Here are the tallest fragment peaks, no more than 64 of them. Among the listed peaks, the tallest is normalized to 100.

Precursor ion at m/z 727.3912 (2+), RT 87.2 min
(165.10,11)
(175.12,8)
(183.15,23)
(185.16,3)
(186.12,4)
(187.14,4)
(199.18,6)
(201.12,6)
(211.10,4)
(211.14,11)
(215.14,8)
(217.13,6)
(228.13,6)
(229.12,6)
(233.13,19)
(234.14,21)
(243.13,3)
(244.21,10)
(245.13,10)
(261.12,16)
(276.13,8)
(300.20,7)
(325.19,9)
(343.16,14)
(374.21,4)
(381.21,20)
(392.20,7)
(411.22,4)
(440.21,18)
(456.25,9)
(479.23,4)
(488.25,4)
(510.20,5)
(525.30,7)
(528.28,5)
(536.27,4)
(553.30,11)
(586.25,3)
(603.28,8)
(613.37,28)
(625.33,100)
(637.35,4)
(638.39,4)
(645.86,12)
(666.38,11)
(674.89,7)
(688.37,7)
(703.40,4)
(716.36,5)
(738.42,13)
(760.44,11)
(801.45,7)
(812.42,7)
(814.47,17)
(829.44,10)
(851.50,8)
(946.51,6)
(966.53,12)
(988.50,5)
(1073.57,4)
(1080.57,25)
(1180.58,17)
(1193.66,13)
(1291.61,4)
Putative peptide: YPLNDLIPFFSK
P(correct): 99%
Mods: none
Elemental formula: C72H104N14O18
Theoretical neutral mass: 1452.7653 Da
Precursor error: +1.7 ppm
Backbone bonds with an ion: 10 of 11
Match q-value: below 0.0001
Source protein: Leucine-rich repeat containing protein (EHI_140310, C4M479)
Protein positions: 151-162
Protein's organism: Entamoeba histolytica
Observed mass: 1452.768 Da
Residues the ladder does not order: S11-K12
Peak annotations: internal PL-CO 183.15, internal DL-CO 201.12, internal PL 211.14, internal PF-CO 217.13, internal LN 228.13, internal DL 229.12, a2 233.13, y2 234.14, internal PF 245.13, b2 261.12, internal PLN 325.19, internal LND 343.16, b3 374.21, y3 381.21, internal PFF 392.20, internal PLND 440.21, internal LNDL 456.25, internal PFFS 479.23, b4 488.25, y4 528.28, internal PLNDL 553.30, b5-NH3 586.25, b5 603.28, y5 625.33, y11-NH3++ 637.35, y11++ 645.86, internal PLNDLI 666.38, a6 688.37, b6 716.36, y6 738.42, a7 801.45, b7-NH3 812.42, b7 829.44, y7 851.50, y8 966.53, b9 1073.57, y9 1080.57, y10 1193.66

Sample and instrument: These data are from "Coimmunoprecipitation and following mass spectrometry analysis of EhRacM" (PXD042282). The sample under study is from Entamoeba histolytica HM-1:IMSS. Enzyme used for proteolysis: trypsin. Instrument of acquisition: Orbitrap Fusion Lumos.